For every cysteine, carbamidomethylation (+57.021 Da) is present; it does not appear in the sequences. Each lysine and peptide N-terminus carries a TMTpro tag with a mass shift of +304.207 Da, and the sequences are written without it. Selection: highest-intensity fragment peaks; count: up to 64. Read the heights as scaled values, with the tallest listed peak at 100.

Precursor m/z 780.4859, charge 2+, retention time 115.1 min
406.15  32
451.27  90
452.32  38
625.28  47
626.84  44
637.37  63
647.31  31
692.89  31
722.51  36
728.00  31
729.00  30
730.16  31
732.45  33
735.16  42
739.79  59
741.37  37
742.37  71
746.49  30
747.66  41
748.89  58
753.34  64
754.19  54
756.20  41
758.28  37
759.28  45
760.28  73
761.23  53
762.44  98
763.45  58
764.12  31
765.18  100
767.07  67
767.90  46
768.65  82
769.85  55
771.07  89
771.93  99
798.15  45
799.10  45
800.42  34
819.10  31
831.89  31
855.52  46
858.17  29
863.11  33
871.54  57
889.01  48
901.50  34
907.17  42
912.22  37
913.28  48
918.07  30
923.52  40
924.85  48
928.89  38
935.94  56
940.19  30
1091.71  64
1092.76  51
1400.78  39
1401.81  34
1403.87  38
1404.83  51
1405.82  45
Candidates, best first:
- TIQLYSVK - 95%
Elemental formula: C60[13C]14H124N12[15N]4O19 | Monoisotopic mass: 1558.9580 Da | Precursor mass error: -0.5 ppm | Intensity explained: 15% | Protein match: Conserved oligomeric Golgi complex subunit 5 (COG5, Q9UP83) | Protein positions: 545-552 | Organism: Homo sapiens | Precursor neutral mass: 1558.957 Da
Peak labels: 406.15 (b1); 451.27 (y1); 452.32 (y1 iso1); 637.37 (y3); 647.31 (b3); 760.28 (b4); 800.42 (y4); 913.28 (y5); 923.52 (b5)

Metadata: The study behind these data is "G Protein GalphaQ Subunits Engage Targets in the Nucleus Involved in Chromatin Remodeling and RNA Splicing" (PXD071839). The material is from Homo sapiens. Sample conditions: strain: HEK293A; material: cells; extract: streptavidin pulldown of biotinylated proteins; multiplexed conditions: Galphaq(Q209L)-TurboID, Galphaq(wild type)-TurboID, TurboID-CaaX control. Proteins were cut into peptides with trypsin. The peptide ions were fragmented by CID; the mass spectrometer was Orbitrap Fusion. Fragment tolerance: 0.5 m/z.